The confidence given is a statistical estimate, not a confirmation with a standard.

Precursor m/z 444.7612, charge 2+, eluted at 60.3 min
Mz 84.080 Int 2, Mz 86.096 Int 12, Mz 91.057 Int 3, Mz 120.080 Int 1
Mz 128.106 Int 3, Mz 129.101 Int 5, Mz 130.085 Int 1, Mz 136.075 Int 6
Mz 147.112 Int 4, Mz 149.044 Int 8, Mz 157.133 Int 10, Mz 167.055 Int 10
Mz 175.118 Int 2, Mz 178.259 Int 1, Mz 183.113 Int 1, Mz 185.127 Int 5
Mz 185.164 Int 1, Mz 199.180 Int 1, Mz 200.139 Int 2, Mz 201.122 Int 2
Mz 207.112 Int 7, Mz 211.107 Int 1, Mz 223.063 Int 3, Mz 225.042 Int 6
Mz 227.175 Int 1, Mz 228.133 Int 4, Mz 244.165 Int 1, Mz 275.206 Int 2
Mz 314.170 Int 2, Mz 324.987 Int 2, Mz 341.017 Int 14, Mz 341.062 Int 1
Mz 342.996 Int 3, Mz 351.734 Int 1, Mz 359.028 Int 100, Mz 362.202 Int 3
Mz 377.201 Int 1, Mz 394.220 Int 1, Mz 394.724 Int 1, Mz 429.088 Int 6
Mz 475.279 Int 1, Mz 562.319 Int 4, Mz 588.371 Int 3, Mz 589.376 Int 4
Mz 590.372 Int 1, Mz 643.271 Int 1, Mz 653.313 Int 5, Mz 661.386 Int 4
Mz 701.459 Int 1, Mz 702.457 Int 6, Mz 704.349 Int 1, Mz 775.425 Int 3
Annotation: 86.096 (L/I immonium), 129.101 (y1-H2O), 228.133 (b2), 661.386 (y6), 562.319 (y5), 147.112 (y1), 362.202 (y3), 775.425 (y7), 84.080 (K-NH3 immonium), 200.139 (a2), 130.085 (y1-NH3), 475.279 (y4), 211.107 (b2-NH3)
Best hit: INVSISQK (confidence 90%)
PTMs: none; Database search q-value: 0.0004; Neutral mass: 887.508 Da; Order not shown by the fragments: S6-Q7

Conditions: Sample conditions: organism: Saccharomyces cerevisiae. Cleavage enzyme: trypsin. The experiment used HCD for fragmentation.